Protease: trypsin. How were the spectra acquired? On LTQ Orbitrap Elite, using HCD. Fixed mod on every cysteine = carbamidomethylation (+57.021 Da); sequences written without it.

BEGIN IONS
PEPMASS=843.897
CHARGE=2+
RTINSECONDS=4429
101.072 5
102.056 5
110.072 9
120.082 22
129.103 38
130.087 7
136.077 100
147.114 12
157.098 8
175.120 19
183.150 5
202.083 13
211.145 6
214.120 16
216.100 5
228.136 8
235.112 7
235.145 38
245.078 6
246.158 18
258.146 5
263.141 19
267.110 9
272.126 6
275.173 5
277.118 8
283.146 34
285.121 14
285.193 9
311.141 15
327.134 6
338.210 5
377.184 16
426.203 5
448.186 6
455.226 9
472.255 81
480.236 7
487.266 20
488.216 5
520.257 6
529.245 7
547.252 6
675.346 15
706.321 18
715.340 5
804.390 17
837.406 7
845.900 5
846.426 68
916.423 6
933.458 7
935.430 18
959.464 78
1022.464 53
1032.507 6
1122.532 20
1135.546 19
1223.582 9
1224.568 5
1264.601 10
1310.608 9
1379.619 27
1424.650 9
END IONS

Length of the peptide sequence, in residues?
14 residues.

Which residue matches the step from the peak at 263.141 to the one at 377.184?
Here the gap is 114.043, a match for asparagine (N) with its residue mass of 114.043.

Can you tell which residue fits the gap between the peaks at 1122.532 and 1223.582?
Here the gap is 101.050, a match for threonine (T) with its residue mass of 101.048.

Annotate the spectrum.
175.120 [y1], 246.158 [y2], 472.255 [y4], 715.340 [y6], 959.464 [y8], 480.236 [y8++], 1122.532 [y9], 1223.582 [y10], 1310.608 [y11], 1424.650 [y12], 263.141 [b2], 377.184 [b3], 455.226 [y4-NH3], 547.252 [b5-H2O], 235.145 [a2], 202.083 [int. NS], 214.120 [int. VN], 488.216 [int. PFQD], 101.072 [imm(Q)], 102.056 [imm(E)], 120.082 [imm(F)], 136.077 [imm(Y)]

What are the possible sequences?
1. YVNSTYPFQDPEAR [very strong]

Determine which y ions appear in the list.
y1, y2, y4, y6, y8, y9, y10, y11 and y12.

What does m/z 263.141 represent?
m/z 263.141 = b2; the first 2 residues (YV), charge 1+.

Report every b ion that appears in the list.
b2 and b3.

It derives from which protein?
Ecm29p (ECM29, A0A1D8PKU7), residues 521 to 534.